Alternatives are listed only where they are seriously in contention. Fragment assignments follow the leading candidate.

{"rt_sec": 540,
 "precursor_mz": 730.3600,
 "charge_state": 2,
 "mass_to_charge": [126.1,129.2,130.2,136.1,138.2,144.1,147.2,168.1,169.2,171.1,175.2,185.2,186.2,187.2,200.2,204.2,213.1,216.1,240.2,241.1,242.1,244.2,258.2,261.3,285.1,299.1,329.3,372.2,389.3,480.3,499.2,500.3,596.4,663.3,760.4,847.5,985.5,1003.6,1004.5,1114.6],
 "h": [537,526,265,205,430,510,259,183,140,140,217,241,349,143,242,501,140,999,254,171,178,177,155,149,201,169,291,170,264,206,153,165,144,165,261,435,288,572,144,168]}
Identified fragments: y1 +K = 147.2, y2 +G = 204.2, y3 +G = 261.3, y4 +Q = 389.3, y7 +NEQ = 760.4, y8 +S = 847.5, y10 +GV = 1003.6, b2 +TN = 216.1, b3 +L = 329.3, y1-H2O = 129.2, y2-H2O = 186.2, y3-NH3 = 244.2, y4-NH3 = 372.2, y5-H2O = 499.2, y5-NH3 = 500.3, y10-H2O = 985.5, y11-NH3 = 1114.6, b6-NH3 = 596.4, y10 isotope = 1004.5
Best candidate: TNLQGVSNEQQGGK
Posterior probability: 0.99
Chemical formula: C58H98N20O24
Calculated monoisotopic mass: 1458.7063 Da
Intensity explained: 55%
Cleavages seen: 9 of 13
Protein match: Ras-related protein Rab-14 (LOC413614, A0A7M7R8L8)
Protein positions: 200-213
Precursor neutral mass: 1458.705 Da
Residues whose order the peaks leave open: T1-N2, G5-V6, N8-Q10

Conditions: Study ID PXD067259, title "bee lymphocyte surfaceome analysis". The specimen is from Apis mellifera. Recorded for this sample: material: hemocytes; extract: cell-surface tryptic shaving peptides. Digestion enzyme: trypsin. Fragmentation was carried out by HCD, with Orbitrap Exploris 240 as the instrument. Low-resolution MS/MS; allow 0.5 m/z on fragment masses.